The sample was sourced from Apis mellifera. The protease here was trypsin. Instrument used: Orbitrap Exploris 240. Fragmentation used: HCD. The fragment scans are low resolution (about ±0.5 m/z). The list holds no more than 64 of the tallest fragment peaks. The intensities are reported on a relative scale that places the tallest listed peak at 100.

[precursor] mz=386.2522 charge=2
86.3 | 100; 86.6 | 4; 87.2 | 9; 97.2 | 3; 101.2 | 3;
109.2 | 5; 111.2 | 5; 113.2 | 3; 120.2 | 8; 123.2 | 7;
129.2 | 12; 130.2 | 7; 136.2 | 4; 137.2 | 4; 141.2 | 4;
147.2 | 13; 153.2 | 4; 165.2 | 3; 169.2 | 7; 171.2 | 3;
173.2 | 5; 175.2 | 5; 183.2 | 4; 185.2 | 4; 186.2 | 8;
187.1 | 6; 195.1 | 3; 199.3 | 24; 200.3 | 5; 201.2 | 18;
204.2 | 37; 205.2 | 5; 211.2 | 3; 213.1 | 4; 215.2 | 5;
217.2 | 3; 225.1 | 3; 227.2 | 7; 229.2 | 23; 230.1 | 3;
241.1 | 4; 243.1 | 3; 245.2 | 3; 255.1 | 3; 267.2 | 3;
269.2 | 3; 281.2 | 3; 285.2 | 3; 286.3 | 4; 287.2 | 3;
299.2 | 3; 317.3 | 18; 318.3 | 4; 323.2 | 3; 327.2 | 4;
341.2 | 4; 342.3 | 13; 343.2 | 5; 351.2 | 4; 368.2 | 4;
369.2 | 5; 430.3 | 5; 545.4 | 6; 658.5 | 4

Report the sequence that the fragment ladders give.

Precursor m/z = 386.2522, charge = 2+, neutral mass = 770.490 Da.

With water plus a proton (19.018) as the starting point, the y ladder from the C-terminus reads:
y1 147.2: +128.2 = K/Q
y2 204.2: +57.0 = G
y3 317.3: +113.1 = L/I
y4 430.3: +113.0 = L/I
y5 545.4: +115.1 = D
y6 658.5: +113.1 = L/I
Beyond the last y ion, up to the whole peptide (MH+): 113.0 = L/I

b ions, from the N-terminus, starting at a proton (1.007):
b2 227.2: +226.2 = a gap consistent with E + P, or L/I + L/I
b3 342.3: +115.1 = D

The matching peptide is ILDLLGK; 770.490 Da is its calculated mass. Note that the steps do not separate L from I or K from Q.

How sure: 98%
Peaks accounted for:
  204.2 y2
  199.3 a2
  317.3 y3
  342.3 b3
  147.2 y1
  129.2 y1-H2O
  186.2 y2-H2O
  227.2 b2
  545.4 y5
  430.3 y4
  658.5 y6